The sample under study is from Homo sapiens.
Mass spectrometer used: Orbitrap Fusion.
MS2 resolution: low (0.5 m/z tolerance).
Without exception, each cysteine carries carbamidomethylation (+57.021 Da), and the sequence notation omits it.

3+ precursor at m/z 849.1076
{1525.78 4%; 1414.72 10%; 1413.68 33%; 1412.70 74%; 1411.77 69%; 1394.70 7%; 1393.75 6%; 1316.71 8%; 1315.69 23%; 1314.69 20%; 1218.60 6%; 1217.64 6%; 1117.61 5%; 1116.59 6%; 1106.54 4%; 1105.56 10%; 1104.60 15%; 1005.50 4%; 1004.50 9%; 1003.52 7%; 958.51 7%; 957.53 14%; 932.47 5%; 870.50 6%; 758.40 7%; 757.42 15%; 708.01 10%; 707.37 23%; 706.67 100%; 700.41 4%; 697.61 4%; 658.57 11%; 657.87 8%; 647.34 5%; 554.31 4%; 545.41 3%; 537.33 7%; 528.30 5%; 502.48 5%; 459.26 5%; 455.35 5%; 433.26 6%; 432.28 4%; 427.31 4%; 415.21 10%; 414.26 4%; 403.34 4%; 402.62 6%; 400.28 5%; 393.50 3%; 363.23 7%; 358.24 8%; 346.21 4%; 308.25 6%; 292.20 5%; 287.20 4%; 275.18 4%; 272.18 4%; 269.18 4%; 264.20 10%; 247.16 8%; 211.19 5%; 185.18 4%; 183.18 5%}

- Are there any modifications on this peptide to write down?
  Yes, record a heavy SILAC label on R23.

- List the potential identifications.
  QYASLTGTQALPPLFSLGYHQSR(+10) (very strong, 99%)

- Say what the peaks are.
  185.18: y1, 264.20: a2, 269.18: y4²⁺, 272.18: y2, 275.18: b2-NH3, 292.20: b2, 346.21: b3-NH3, 363.23: b3, 400.28: y3, 432.28: b4-H2O, 537.33: y4, 545.41: b5-H2O, 647.34: b6-NH3, 657.87: y11²⁺, 700.41: y5, 706.67: y12²⁺, 757.42: y6, 758.40: y6+i, 870.50: y7, 957.53: y8, 958.51: y8+i, 1003.52: b10-H2O, 1004.50: b10-NH3, 1005.50: b10-NH3+i, 1104.60: y9, 1105.56: y9+i, 1116.59: b11-H2O, 1217.64: y10, 1314.69: y11, 1393.75: y12-H2O, 1411.77: y12, 1412.70: y12+i